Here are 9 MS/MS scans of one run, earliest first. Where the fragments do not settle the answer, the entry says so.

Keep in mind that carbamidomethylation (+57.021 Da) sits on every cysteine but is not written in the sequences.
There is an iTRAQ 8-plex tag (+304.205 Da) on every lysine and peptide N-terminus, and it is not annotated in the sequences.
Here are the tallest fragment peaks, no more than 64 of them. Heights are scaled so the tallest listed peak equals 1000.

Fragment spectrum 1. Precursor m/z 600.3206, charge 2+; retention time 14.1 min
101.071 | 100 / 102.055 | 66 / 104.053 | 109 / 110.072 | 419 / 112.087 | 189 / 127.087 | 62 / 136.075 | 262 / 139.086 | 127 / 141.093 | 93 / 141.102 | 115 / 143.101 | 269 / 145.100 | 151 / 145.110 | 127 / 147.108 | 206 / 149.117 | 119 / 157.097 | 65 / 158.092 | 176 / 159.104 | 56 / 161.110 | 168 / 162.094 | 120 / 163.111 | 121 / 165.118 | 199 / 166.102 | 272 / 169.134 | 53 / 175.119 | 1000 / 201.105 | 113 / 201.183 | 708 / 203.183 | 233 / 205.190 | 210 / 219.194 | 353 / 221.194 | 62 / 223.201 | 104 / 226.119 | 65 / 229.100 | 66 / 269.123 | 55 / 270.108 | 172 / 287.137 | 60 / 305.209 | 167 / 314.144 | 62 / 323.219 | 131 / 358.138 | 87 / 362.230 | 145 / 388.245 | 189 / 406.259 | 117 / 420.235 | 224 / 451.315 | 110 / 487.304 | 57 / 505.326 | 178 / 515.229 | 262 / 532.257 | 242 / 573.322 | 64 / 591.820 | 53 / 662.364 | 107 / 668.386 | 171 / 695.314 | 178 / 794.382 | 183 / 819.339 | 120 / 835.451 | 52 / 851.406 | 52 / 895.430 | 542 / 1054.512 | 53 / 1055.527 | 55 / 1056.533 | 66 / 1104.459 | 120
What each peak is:
imm. E 102.055
imm. M 104.053
imm. R-NH3 112.087
imm. Y 136.075
y1-NH3 158.092
y1 175.119
y2-NH3 287.137
cleaved tag 305.209
int PME 358.138
b1 406.259
b2 505.326
y4-NH3 515.229
y4 532.257
b3 668.386
y5 695.314
y6 794.382
Candidate peptides:
1. TVYPMER	about even

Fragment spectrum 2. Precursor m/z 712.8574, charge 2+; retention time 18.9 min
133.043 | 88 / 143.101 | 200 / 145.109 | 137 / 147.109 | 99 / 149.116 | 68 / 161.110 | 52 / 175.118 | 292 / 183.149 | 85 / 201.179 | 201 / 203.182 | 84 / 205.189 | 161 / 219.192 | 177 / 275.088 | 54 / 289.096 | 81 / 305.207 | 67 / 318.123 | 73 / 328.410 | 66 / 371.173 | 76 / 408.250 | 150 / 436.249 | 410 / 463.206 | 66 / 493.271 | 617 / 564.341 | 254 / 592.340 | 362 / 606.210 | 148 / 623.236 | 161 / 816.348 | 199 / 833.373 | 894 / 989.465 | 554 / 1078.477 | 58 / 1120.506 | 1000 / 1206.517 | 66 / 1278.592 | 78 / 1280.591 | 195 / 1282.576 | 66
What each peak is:
imm. C(cam) 133.043
y1 175.118
int CGA 289.096
y2-NH3 318.123
int PIC 371.173
b1 436.249
y4 463.206
b2 493.271
a3 564.341
b3 592.340
y5-NH3 606.210
y5 623.236
y7-NH3 816.348
y7 833.373
y9 989.465
Candidate peptides:
1. MGVPICGACR	highly likely
Intensity explained: 58%
Backbone bonds with an ion: 6 of 9

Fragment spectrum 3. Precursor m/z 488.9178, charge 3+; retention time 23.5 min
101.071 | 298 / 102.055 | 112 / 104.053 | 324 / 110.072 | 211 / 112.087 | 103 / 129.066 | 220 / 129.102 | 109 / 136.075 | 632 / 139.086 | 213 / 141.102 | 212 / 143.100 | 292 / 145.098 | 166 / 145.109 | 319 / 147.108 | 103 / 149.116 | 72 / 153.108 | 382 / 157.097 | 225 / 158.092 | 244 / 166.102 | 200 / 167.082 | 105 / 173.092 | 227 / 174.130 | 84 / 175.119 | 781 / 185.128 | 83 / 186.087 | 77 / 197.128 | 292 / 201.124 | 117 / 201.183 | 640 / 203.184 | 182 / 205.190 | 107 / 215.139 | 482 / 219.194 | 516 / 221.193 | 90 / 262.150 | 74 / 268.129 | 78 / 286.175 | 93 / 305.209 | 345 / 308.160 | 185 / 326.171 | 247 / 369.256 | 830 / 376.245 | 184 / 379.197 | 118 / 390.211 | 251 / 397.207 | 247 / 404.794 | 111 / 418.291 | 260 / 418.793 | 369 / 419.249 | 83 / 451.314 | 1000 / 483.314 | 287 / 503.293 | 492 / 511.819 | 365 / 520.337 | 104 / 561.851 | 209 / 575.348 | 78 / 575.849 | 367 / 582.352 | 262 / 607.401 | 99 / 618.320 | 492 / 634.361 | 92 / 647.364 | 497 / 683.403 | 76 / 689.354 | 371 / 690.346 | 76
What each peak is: nothing assigned
Candidate peptides: not identified

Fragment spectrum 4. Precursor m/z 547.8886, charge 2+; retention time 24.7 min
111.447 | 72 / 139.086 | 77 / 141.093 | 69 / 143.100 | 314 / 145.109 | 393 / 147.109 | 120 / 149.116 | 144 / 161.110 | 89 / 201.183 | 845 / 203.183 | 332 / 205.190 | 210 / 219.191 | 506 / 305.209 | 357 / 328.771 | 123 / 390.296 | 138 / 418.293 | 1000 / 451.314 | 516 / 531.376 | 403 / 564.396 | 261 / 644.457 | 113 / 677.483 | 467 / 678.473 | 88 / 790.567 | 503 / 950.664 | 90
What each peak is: nothing assigned
Candidate peptides: no confident match

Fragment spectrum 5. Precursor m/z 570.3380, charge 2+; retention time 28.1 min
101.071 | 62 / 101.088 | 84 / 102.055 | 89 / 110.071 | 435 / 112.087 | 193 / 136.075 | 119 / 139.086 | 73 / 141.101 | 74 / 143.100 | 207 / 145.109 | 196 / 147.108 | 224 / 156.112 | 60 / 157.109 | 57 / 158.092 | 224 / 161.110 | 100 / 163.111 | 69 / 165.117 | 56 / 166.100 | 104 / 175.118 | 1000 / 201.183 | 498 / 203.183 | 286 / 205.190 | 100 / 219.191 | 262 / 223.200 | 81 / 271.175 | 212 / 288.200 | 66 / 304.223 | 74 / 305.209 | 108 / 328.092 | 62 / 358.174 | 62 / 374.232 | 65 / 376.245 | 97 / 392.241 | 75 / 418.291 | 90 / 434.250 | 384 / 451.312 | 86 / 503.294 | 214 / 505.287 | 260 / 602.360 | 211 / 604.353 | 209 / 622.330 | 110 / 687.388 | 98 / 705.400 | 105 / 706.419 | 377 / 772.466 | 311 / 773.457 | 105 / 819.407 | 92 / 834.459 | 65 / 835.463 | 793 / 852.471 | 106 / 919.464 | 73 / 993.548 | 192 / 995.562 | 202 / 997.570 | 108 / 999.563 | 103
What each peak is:
imm. E 102.055
imm. R-NH3 112.087
y1-H2O 157.109
y1-NH3 158.092
y1 175.118
y2-NH3 271.175
y2 288.200
cleaved tag 305.209
b1 434.250
b2 505.287
b3 604.353
b4-H2O 687.388
b4 705.400
y6 706.419
b5-H2O 834.459
b5 852.471
Candidate peptides:
1. EAVTFLR	highly likely
Intensity explained: 36%
Backbone bonds with an ion: 6 of 6

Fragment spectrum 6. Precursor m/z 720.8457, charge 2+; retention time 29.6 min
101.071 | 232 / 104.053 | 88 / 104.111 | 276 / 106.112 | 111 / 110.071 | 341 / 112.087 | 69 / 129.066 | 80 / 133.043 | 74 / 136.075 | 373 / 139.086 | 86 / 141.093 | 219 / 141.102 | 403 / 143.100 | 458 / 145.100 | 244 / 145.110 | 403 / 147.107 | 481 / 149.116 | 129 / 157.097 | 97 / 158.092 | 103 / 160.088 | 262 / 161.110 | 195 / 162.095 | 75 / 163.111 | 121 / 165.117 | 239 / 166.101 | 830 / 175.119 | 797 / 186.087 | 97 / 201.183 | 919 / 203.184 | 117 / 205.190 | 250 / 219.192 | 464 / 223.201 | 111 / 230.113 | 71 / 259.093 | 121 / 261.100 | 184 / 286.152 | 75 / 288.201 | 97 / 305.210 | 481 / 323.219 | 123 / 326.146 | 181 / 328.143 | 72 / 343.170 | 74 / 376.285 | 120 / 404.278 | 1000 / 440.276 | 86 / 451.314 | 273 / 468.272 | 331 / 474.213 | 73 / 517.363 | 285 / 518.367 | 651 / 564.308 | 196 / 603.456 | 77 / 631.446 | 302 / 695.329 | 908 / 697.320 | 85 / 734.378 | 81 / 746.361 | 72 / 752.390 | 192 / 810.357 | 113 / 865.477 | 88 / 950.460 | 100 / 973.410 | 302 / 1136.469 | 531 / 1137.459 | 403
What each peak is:
imm. Q 101.071
imm. M 104.053
imm. R-NH3 112.087
imm. Y 136.075
y1-NH3 158.092
y1 175.119
y2-NH3 286.152
cleaved tag 305.210
y3-NH3 343.170
a1 440.276
b1 468.272
y4-NH3 474.213
y6 695.329
b3 746.361
y7 810.357
b5 950.460
y8 973.410
Candidate peptides:
1. YYDGFMGQR	more likely than not

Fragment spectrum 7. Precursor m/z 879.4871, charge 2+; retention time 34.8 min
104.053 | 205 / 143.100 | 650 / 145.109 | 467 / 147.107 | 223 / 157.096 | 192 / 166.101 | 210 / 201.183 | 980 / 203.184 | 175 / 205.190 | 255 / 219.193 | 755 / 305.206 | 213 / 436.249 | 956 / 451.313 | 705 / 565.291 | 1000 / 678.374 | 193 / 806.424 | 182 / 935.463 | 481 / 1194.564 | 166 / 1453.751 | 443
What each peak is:
imm. M 104.053
b1 436.249
y1 451.313
b2 565.291
b3 678.374
b4 806.424
b5 935.463
b7 1194.564
Candidate peptides:
1. MEIQEMQLK	about even
2. MELQEMQLK	less likely
I/L variants: identical fragment masses.

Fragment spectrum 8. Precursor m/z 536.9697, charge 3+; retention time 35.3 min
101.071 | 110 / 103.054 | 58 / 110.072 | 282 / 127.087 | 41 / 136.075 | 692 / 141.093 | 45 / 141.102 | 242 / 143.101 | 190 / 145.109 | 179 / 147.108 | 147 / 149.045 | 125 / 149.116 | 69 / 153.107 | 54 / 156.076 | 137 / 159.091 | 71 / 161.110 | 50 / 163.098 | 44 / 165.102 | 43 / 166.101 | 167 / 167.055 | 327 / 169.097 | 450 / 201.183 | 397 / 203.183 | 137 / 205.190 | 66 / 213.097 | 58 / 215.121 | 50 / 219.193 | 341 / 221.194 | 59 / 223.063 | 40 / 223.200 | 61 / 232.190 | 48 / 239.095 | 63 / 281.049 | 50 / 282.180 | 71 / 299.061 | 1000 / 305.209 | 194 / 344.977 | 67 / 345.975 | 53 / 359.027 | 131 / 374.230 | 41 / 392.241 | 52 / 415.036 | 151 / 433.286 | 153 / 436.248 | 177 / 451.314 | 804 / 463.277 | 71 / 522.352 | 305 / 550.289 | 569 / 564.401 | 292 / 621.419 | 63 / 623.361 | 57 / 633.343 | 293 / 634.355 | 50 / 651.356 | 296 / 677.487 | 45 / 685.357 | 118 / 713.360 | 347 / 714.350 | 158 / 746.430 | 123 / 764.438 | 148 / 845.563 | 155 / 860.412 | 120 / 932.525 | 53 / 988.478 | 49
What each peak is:
imm. Q 101.071
imm. Y 136.075
cleaved tag 305.209
b1 436.248
y1 451.314
y2 522.352
b2 550.289
y3 621.419
a3 685.357
b3 713.360
b4 860.412
b5 988.478
Candidate peptides:
1. MNYFQVAK	highly likely
Intensity explained: 32%
Backbone bonds with an ion: 7 of 7

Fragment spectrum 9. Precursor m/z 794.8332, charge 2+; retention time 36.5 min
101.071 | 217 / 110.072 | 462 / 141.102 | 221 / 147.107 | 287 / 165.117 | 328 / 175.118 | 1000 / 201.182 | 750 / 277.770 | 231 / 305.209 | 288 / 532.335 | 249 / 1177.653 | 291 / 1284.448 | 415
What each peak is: nothing assigned
Candidate peptides: unknown

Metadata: The protease used was trypsin. Instrument: Q Exactive.